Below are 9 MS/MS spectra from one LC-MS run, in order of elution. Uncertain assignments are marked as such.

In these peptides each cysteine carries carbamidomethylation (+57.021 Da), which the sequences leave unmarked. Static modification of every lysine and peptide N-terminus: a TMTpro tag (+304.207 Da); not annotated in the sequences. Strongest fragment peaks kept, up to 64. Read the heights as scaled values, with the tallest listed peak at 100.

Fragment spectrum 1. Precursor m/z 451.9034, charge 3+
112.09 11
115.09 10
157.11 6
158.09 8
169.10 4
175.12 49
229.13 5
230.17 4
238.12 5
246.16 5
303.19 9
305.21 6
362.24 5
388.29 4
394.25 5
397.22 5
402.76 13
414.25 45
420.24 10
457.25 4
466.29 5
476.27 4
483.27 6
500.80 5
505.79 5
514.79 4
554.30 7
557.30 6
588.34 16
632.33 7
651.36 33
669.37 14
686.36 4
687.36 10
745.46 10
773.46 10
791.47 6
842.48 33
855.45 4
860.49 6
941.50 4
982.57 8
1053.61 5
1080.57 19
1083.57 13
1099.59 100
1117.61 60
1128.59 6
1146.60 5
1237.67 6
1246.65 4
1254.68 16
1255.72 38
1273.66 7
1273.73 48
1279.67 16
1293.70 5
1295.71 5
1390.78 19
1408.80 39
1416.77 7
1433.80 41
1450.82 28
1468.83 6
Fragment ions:
  112.09 imm(R-NH3)
  157.11 y1-H2O
  158.09 y1-NH3
  175.12 y1
  229.13 y2-NH3
  246.16 y2
  303.19 b3^2
  305.21 cleaved tag
  362.24 b1
  397.22 y4-NH3
  414.25 y4
  483.27 y5-H3PO4
  505.79 b8-H3PO4^2
  554.30 y6-H3PO4
  588.34 b3-NH3
  651.36 y7-H3PO4
  745.46 a5
  773.46 b5
  842.48 b6-H3PO4
Assignment: GSRPAS(ph)PAAR
Estimated confidence: 99%

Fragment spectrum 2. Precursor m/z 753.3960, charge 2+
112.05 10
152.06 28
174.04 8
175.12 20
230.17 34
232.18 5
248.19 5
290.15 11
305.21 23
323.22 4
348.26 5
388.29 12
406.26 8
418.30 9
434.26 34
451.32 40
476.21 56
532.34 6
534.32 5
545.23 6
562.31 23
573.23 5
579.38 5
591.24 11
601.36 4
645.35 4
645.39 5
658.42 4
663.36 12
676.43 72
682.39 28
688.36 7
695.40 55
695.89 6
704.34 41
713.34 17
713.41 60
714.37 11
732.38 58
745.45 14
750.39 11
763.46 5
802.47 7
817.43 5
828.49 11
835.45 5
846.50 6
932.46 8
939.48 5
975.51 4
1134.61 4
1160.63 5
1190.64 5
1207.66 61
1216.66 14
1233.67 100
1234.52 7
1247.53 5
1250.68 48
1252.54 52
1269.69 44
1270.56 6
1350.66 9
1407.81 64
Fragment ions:
  305.21 cleaved tag
  406.26 a1
  434.26 b1
  451.32 y1
  534.32 a2
  562.31 b2
  579.38 y2
  645.35 b3-H2O
  658.42 y3-H2O
  663.36 b3
  676.43 y3
  732.38 b4-H3PO4
  745.45 y4-H3PO4
  846.50 y5-H3PO4
Assignment: EQTS(ph)PQK
Estimated confidence: 98%

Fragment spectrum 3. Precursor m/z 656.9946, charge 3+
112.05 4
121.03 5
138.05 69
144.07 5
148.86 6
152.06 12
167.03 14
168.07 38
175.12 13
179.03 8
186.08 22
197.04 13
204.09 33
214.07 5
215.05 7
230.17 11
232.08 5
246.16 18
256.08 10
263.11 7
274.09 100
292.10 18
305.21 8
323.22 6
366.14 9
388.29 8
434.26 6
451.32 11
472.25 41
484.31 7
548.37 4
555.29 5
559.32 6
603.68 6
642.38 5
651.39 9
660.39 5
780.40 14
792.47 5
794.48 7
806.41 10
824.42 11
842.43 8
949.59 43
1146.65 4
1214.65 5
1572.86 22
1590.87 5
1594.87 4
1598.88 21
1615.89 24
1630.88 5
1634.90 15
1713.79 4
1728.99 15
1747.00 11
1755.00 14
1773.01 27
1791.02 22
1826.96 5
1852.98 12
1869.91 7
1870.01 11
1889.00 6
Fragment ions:
  175.12 y1
  246.16 y2
  305.21 cleaved tag
  434.26 b1
  472.25 y4
  555.29 y5-H3PO4
  824.42 y8-H3PO4
  949.59 b3-H3PO4
Assignment: EKT(ph)PATT(ph)PEAR
Estimated confidence: 75%
Close rivals: EKTPAT(ph)T(ph)PEAR (20%)
The peaks do not settle the modification site.

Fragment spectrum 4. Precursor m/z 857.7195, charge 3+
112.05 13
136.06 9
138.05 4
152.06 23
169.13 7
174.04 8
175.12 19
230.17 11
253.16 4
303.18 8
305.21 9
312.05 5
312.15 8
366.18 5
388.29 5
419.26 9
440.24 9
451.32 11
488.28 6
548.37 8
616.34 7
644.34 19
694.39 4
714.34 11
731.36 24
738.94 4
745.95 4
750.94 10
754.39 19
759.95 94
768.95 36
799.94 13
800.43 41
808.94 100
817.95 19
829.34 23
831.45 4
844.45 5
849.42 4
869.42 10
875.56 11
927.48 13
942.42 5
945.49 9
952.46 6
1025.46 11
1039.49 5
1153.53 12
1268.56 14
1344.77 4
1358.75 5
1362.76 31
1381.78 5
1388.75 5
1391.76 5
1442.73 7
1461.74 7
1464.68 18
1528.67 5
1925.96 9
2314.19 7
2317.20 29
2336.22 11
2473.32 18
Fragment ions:
  175.12 y1
  303.18 y2
  305.21 cleaved tag
  419.26 b1
  440.24 y3
  488.28 b2-H3PO4
  616.34 b3-H3PO4
  731.36 b4-H3PO4
  754.39 y6
  829.34 b4
  844.45 b5-H3PO4
  869.42 y7
  942.42 b5
  945.49 b6-H3PO4
  952.46 y8-CH4SO
  1025.46 b6-H2O
  1039.49 y9-CH4SO
  1153.53 y10-CH4SO
  1268.56 y11-CH4SO
  1464.68 y13-CH4SO
  1528.67 y13
Assignment: NS(ph)QDITPVDNSM(ox)DSNIHQR
Estimated confidence: 99%

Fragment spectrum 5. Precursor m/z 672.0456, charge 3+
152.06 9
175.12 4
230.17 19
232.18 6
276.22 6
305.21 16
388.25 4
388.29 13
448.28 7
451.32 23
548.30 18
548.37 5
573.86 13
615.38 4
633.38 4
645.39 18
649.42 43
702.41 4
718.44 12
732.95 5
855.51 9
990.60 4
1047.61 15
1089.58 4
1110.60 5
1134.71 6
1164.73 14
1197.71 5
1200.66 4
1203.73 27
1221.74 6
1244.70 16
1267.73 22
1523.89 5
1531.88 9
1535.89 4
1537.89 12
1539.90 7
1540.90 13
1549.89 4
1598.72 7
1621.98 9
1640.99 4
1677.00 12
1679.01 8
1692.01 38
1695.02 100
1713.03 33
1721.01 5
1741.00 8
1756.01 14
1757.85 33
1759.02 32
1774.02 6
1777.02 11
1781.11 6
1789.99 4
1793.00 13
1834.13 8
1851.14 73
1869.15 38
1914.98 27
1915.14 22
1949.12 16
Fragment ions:
  305.21 cleaved tag
  451.32 y1
  615.38 b3-CH4SO
  649.42 y3
  702.41 b4-CH4SO
  718.44 y4-H3PO4
  732.95 y8-H3PO4^2
  1134.71 b5-CH4SO
  1267.73 b6-H3PO4
Assignment: M(ox)NLSKS(ph)PTK
Estimated confidence: 85%
Close rivals: M(ox)NLS(ph)KSPTK (5%)
The peaks do not settle the modification site.

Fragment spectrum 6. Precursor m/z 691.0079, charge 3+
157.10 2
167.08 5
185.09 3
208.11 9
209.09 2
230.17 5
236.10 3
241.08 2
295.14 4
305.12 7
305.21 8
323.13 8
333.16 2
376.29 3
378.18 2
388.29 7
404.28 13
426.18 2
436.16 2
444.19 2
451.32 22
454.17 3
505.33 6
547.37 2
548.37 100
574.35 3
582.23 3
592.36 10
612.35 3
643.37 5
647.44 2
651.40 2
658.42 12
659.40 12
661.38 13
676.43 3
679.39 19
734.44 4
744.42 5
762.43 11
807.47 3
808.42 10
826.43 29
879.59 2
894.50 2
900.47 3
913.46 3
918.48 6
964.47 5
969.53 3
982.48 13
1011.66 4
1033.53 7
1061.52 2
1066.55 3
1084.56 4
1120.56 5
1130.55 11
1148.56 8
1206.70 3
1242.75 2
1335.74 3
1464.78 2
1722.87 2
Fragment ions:
  157.10 int(PS-CO)
  167.08 int(PS-H2O)
  185.09 int(PS)
  305.21 cleaved tag
  376.29 a1
  404.28 b1
  444.19 int(PSMQ)
  451.32 y1
  505.33 b2
  548.37 y2
  574.35 b3-H2O
  592.36 b3
  651.40 a4
  658.42 y3-H2O
  659.40 y3-NH3
  661.38 b4-H2O
  676.43 y3
  679.39 b4
  762.43 b5-CH4SO
  807.47 y4
  808.42 b5-H2O
  826.43 b5
  894.50 y5
  913.46 b6
  982.48 b7-H3PO4
Assignment: VTSSM(ox)SS(ph)PSMQPK
Estimated confidence: 98%

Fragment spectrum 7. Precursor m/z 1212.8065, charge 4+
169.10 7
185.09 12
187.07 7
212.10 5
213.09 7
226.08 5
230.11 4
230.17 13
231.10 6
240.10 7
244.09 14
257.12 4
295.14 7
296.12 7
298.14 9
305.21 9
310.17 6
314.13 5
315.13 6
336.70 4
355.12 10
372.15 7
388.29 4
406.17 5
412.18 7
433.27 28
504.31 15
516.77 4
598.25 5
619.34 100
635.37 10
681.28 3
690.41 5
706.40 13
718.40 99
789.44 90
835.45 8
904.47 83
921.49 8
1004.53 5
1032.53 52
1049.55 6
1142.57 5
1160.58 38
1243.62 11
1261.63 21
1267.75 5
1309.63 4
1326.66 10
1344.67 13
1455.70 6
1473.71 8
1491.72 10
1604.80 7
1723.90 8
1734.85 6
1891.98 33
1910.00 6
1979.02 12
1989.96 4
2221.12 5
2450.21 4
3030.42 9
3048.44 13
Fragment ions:
  169.10 int(PA)
  187.07 int(AD)
  212.10 int(QT-H2O)
  213.09 int(TE-H2O)
  230.11 int(QT)
  231.10 int(TE)
  244.09 int(DQ)
  257.12 int(QQ)
  298.14 int(PAE)
  305.21 cleaved tag
  315.13 int(ADQ)
  372.15 int(DQQ)
  412.18 int(PAEN)
  433.27 b1
  504.31 b2
  598.25 int(PAENGE)
  619.34 b3
  635.37 y3-H3PO4
  690.41 a4
  706.40 y4-H3PO4
  718.40 b4
  789.44 b5
  835.45 y5-H3PO4
  904.47 b6
  1004.53 a7
  1032.53 b7
  1142.57 b8-H2O
  1160.58 b8
  1243.62 b9-H2O
  1261.63 b9
  1267.75 y6-H3PO4
  1344.67 b10-H2O
  1473.71 b11-H2O
  1491.72 b11
  1604.80 b12
  1734.85 y9-H2O
  1910.00 y12-H3PO4
  1989.96 y12-H2O
Assignment: QADVADQQTTELPAENGETENQS(ph)PASEEEKEAKS(ph)D
Estimated confidence: 80%
Close rivals: QADVADQQTTELPAENGET(ph)ENQSPASEEEKEAKS(ph)D (5%); QADVADQQTTELPAENGETENQSPAS(ph)EEEKEAKS(ph)D (5%)
The peaks do not settle the modification site.

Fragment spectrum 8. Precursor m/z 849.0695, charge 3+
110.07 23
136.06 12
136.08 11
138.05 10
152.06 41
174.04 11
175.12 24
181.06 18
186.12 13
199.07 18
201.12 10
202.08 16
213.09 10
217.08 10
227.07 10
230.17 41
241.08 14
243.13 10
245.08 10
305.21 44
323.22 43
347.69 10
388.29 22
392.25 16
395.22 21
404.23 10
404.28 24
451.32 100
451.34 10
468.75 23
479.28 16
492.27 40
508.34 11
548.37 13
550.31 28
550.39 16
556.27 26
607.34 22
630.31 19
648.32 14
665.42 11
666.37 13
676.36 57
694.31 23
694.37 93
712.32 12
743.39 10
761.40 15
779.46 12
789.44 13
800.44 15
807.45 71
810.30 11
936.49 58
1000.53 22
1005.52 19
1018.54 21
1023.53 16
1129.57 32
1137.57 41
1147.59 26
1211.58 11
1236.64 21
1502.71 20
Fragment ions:
  110.07 imm(H)
  175.12 y1
  305.21 cleaved tag
  392.25 b1
  479.28 b2
  492.27 y4-CH4SO
  550.31 b3
  556.27 y4
  607.34 b4
  666.37 a5
  676.36 b5-H2O
  694.37 b5
  712.32 y6-H3PO4
  779.46 a6
  789.44 b6-H2O
  807.45 b6
  810.30 y6
  936.49 b7
  1005.52 b8-H2O
  1023.53 b8
  1137.57 b9
  1211.58 y11-H3PO4
  1236.64 b10
Assignment: SSAGSLESNVEGSIISS(ph)PHM(ox)R
Estimated confidence: 85%
Close rivals: SSAGSLESNVEGSIIS(ph)SPHM(ox)R (15%)
The peaks do not settle the modification site.

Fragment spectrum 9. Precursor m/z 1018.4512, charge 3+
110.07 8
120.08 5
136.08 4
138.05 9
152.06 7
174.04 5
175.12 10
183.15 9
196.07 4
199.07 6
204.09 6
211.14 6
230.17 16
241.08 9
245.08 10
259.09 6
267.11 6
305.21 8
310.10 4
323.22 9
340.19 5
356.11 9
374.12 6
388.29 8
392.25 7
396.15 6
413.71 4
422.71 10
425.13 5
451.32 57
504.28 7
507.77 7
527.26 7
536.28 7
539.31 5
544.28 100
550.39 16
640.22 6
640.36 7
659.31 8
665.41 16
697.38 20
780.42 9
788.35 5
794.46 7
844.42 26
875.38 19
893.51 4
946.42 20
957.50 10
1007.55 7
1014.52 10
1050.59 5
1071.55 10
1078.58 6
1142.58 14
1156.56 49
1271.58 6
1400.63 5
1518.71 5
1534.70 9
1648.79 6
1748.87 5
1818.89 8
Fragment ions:
  120.08 imm(F)
  175.12 y1
  183.15 int(PL-CO)
  211.14 int(PL)
  241.08 int(EE-H2O)
  245.08 int(ED)
  259.09 int(EE)
  305.21 cleaved tag
  356.11 int(EED-H2O)
  374.12 int(EED)
  392.25 b1
  527.26 y5-NH3
  539.31 b2
  544.28 y5
  640.36 b3
  659.31 y6
  697.38 b4
  780.42 b5-CH4SO
  788.35 y7
  844.42 b5
  875.38 y8
  893.51 b6-CH4SO
  946.42 y9
  957.50 b6
  1007.55 b8-CH4SO
  1014.52 b7
  1071.55 b8
  1078.58 b9-CH4SO
  1142.58 b9
  1156.56 y11
  1271.58 y12
  1400.63 y13
Assignment: SFTGM(ox)LGGASS(ph)GAEEDPLASEDPSNAR
Estimated confidence: 60%
Close rivals: SFTGM(ox)LGGAS(ph)SGAEEDPLASEDPSNAR (40%)
The peaks do not settle the modification site.

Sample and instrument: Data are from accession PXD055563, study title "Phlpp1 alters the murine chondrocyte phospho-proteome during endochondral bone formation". Origin (species): Mus musculus. Sample details: material: chondrocytes; extract: phosphopeptide enriched (Fe-NTA); fraction: 02. Enzyme used for proteolysis: trypsin. The data come from Orbitrap Fusion Lumos.